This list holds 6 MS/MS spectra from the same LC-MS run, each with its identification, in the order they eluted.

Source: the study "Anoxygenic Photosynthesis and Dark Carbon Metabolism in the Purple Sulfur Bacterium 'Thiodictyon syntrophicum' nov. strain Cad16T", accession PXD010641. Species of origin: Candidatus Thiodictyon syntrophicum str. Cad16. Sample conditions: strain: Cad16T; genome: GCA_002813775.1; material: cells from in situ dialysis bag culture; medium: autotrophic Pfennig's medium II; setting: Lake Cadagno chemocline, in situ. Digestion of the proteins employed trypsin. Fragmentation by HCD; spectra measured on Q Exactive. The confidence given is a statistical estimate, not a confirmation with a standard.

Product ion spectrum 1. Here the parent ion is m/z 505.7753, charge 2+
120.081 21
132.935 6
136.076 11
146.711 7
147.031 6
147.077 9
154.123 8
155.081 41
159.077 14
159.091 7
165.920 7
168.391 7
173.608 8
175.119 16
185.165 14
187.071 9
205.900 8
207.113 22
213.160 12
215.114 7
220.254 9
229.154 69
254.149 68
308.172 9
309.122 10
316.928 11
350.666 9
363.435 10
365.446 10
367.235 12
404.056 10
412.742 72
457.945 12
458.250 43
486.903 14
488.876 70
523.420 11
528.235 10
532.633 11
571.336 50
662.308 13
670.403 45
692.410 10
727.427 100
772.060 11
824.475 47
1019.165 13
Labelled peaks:
m/z 175.119: y1
m/z 458.250: y3
m/z 571.336: y4
m/z 670.403: y5
m/z 727.427: y6
m/z 824.475: y7
m/z 412.742: y7²⁺
m/z 187.071: b2
m/z 159.077: a2
m/z 155.081: internal PG
m/z 185.165: internal VL-CO
m/z 213.160: internal VL
m/z 254.149: internal PGV
m/z 367.235: internal PGVL
m/z 159.091: immonium W
Best match: GEPGVLPWR
Match confidence: high
Other contenders: -
Calculated mass: 1009.5345 Da
Bond coverage: 6 of 8
Observed mass: 1009.536 Da

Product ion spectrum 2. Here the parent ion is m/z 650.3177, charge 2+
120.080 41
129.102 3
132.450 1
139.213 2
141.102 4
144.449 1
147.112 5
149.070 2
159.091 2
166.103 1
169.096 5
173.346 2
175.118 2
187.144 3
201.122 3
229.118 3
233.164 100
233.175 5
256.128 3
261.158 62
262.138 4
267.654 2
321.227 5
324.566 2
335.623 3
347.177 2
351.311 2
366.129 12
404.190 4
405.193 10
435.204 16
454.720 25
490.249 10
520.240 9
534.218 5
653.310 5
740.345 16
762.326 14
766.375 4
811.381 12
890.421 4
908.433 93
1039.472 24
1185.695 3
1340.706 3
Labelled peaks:
m/z 147.112: y1
m/z 262.138: y2
m/z 490.249: y4
m/z 653.310: y5
m/z 740.345: y6
m/z 811.381: y7
m/z 908.433: y8
m/z 454.720: y8²⁺
m/z 1039.472: y9
m/z 520.240: y9²⁺
m/z 261.158: b2
m/z 129.102: y1-H2O
m/z 890.421: y8-H2O
m/z 233.164: a2
m/z 141.102: internal PA-CO
m/z 169.096: internal PA
m/z 201.122: internal DL-CO
m/z 229.118: internal DL
m/z 256.128: internal PAS
m/z 366.129: internal SYD
m/z 534.218: internal PASYD
m/z 120.080: immonium F
Best match: FIMPASYDLDK
Match confidence: high
Other contenders: -
Calculated mass: 1298.6217 Da
Bond coverage: 8 of 10
Observed mass: 1298.621 Da

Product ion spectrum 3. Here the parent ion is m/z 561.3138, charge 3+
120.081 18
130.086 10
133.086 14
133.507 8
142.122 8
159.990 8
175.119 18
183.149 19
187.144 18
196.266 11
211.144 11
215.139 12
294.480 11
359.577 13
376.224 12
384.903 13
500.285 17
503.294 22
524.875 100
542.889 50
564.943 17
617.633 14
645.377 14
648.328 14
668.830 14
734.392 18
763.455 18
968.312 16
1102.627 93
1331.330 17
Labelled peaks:
m/z 175.119: y1
m/z 503.294: y4
m/z 1102.627: y9
m/z 215.139: b2
m/z 187.144: a2
m/z 120.081: immonium F
Best match: ITLDHPEIFLTQVR
Match confidence: fairly high
Other contenders: -
Calculated mass: 1680.9199 Da
Bond coverage: 4 of 13
Observed mass: 1680.920 Da

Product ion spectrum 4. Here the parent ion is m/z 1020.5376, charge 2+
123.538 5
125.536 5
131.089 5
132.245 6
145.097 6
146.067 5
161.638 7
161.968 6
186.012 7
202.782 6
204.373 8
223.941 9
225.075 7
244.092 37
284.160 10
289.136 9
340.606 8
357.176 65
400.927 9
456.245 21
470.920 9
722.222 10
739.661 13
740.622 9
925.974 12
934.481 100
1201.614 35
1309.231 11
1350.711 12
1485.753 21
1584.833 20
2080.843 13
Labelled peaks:
m/z 1201.614: y11
m/z 1485.753: y14
m/z 1584.833: y15
m/z 244.092: b2
m/z 357.176: b3
m/z 456.245: b4
Best match: NELVVGNLSGEQLQAALER
Match confidence: fairly high
Other contenders: -
Calculated mass: 2039.0647 Da
Bond coverage: 5 of 18
Observed mass: 2039.061 Da

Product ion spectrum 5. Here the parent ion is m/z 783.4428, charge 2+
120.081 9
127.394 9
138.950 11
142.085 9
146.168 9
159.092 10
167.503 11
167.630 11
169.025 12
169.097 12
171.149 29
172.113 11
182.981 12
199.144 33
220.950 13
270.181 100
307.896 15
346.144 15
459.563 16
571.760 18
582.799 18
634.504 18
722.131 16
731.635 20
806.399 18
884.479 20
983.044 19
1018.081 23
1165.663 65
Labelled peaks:
m/z 884.479: y9
m/z 1165.663: y12
m/z 199.144: b2
m/z 270.181: b3
m/z 171.149: a2
m/z 169.097: internal PA
Best match: VVAMPALDAVANPLGK
Match confidence: fairly high
Other contenders: -
Calculated mass: 1564.8647 Da
Bond coverage: 4 of 15
Observed mass: 1564.871 Da

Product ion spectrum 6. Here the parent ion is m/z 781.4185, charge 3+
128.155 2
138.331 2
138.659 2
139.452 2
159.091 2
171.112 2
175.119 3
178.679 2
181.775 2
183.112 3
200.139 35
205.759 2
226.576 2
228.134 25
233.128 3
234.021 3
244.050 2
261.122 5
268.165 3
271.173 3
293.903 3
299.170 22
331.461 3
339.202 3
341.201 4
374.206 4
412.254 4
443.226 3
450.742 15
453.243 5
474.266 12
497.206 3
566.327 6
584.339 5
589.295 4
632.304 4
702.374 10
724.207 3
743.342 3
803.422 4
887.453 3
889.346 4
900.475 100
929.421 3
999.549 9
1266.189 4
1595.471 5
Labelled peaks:
m/z 175.119: y1
m/z 474.266: y4
m/z 589.295: y5
m/z 702.374: y6
m/z 803.422: y7
m/z 900.475: y8
m/z 450.742: y8²⁺
m/z 999.549: y9
m/z 228.134: b2
m/z 299.170: b3
m/z 412.254: b4
m/z 584.339: b6
m/z 566.327: b6-H2O
m/z 200.139: a2
m/z 271.173: a3
m/z 171.112: internal AV
m/z 233.128: internal PY-CO
m/z 261.122: internal PY
m/z 374.206: internal PYI
m/z 632.304: internal PYISNG
Best match: NIALTAPYISNGQVPTLDEAVR
Match confidence: high
Other contenders: -
Calculated mass: 2341.2278 Da
Bond coverage: 11 of 21
Observed mass: 2341.234 Da